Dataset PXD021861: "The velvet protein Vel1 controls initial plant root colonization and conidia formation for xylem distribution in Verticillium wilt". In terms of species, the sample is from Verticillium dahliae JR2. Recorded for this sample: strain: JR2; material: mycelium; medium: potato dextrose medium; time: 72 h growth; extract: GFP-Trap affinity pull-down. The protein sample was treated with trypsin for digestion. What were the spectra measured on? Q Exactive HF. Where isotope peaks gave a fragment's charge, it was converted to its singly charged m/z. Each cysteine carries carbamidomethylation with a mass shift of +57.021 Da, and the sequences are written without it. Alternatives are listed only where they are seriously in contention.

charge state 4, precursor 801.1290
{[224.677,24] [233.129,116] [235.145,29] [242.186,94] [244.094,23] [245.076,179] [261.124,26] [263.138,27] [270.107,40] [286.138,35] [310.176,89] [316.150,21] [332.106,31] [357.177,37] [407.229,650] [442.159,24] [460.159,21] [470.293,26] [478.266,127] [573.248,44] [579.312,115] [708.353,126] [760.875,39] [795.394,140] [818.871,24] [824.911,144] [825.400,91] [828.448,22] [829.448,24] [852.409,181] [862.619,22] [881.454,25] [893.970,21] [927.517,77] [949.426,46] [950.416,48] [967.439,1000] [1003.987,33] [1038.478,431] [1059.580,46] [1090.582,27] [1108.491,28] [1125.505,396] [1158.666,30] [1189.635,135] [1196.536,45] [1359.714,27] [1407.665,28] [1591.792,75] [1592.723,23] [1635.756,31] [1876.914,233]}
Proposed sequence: IKLDDDKVYVDTDAGLDEASAN(+0.98)GSETAPYK, confident, 99%
Modifications: deamidation on N22
Bond coverage: 23 of 29
Protein's organism: Verticillium dahliae
Peak assignments:
233.129: PY-CO internal
235.145: VY-CO internal
242.186: b2
244.094: DAG internal
245.076: DE internal
261.124: PY internal
263.138: VY internal
286.138: GLD internal
310.176: y2
316.150: VDT internal
357.177: DAGL internal
407.229: y3
470.293: b4
478.266: y4
579.312: y5
708.353: y6
760.875: b13^2
795.394: y7
824.911: b15^2
828.448: b7
829.448: b7 iso1
852.409: y8
881.454: b16^2
927.517: b8
949.426: y19^2
950.416: y9-NH3
967.439: y9
1038.478: y10
1090.582: b9
1108.491: y11-NH3
1125.505: y11
1189.635: b10
1196.536: y12
1591.792: b14
1592.723: y16-H2O
1876.914: b17